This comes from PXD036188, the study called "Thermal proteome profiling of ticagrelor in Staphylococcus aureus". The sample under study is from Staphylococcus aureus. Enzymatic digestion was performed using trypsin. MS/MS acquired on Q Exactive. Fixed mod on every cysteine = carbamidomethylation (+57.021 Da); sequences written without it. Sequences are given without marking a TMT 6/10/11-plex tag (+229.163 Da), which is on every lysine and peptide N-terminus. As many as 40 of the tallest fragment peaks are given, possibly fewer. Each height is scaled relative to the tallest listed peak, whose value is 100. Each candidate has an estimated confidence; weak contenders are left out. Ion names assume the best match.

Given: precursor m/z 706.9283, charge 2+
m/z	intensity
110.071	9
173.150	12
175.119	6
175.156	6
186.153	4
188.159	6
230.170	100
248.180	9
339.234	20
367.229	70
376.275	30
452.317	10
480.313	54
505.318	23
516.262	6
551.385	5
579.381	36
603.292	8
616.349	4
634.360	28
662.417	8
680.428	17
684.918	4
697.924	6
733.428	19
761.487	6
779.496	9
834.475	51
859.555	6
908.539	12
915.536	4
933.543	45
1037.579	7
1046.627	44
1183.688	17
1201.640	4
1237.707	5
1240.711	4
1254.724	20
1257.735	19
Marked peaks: y1 (376.28), y2 (505.32), y3 (634.36), y4 (733.43), y5 (834.48), y6 (933.54), y7 (1046.63), b1 (367.23), b2 (480.31), b3 (579.38), b4 (680.43), b5 (779.50), b6 (908.54), b7 (1037.58), y3-H2O (616.35), y6-H2O (915.54), b4-H2O (662.42), b5-H2O (761.49), a1 (339.23), a2 (452.32), a3 (551.39), precursor-H2O(2+) (697.92), Imm-H (110.07), intact tag (230.17)
Peptide call: HLVTVEEK - very strong
Mods: only the fixed ones
Precursor error: -1.4 ppm
Bonds covered: 7 of 7
Measured neutral mass: 1411.842 Da